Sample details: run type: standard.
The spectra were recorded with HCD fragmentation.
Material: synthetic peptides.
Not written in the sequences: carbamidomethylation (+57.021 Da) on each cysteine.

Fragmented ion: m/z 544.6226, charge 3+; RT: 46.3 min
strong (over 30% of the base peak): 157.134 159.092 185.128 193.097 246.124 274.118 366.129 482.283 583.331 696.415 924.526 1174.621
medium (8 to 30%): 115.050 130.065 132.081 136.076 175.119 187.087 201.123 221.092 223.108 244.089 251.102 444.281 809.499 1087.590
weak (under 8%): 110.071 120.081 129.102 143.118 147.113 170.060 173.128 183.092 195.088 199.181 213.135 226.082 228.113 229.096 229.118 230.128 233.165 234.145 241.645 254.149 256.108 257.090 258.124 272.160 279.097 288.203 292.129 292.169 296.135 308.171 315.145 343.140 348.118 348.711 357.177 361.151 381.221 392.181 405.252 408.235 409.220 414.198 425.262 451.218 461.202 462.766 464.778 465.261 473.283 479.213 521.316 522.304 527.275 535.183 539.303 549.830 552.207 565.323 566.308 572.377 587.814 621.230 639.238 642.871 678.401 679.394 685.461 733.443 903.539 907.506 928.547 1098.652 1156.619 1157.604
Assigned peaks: y1 = 175.119 | y2 = 288.203 | y3 = 425.262 | y3++ = 213.135 | y4 = 482.283 | y4++ = 241.645 | y5 = 583.331 | y5++ = 292.169 | y6 = 696.415 | y6++ = 348.711 | y7 = 809.499 | y7++ = 405.252 | y8 = 924.526 | y8++ = 462.766 | y9 = 1087.590 | y10 = 1174.621 | y10++ = 587.814 | b2 = 185.128 | b3 = 272.160 | y3-NH3 = 408.235 | y4-NH3 = 465.261 | y5-H2O = 565.323 | y5-NH3 = 566.308 | y6-H2O = 678.401 | y6-NH3 = 679.394 | y8-NH3 = 907.506 | y10-H2O = 1156.619 | y10-NH3 = 1157.604 | b3-H2O = 254.149 | a2 = 157.134 | internal-LS-CO = 173.128 | internal-GH = 195.088 | internal-LS = 201.123 | internal-SY-CO = 223.108 | internal-DI = 229.118 | internal-SW-CO = 246.124 | internal-SY = 251.102 | internal-SW-H2O = 256.108 | internal-SW = 274.118 | internal-YD = 279.097 | internal-TGH = 296.135 | internal-GHI = 308.171 | internal-SWS-H2O = 343.140 | internal-SYD-H2O = 348.118 | internal-SWS = 361.151 | internal-SYD = 366.129 | internal-YDI = 392.181 | internal-LTGH = 409.220 | internal-SYDI = 479.213 | internal-WSYD = 552.207 | immonium H = 110.071 | immonium Y = 136.076 | immonium W = 159.092
Assignment: ALSWSYDILTGHIR 99%
Modifications: none
Formula: C75H114N20O21
Calculated monoisotopic mass: 1630.8467 Da
Mass error: -0.5 ppm
Cleavages seen: 12 of 13
Precursor neutral mass: 1630.846 Da
Residues whose order the peaks leave open: A1-L2